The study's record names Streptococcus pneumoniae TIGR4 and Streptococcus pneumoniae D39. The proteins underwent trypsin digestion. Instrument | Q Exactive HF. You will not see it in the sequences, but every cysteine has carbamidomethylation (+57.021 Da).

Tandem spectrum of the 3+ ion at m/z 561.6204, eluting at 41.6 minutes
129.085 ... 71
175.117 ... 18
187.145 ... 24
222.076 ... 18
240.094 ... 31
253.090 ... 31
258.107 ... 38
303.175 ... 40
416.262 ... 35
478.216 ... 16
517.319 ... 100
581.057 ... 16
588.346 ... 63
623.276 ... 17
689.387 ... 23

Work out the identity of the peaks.
- y1 +R, 175.117
- y3 +AG, 303.175
- y4 +I, 416.262
- y6 +AT, 588.346
- y7 +T, 689.387
- b2 +EQ, 258.107
- b5 +LHD, 623.276
- b2-H2O, 240.094
- HD internal, 253.090

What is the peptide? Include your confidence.
EQLHDKNETATIAGR, probability 99%

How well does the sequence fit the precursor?
That is an error of +0.6 ppm, since the calculated m/z is 561.6201.

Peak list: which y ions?
y1, y3, y4, y6 and y7.

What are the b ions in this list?
b2 and b5.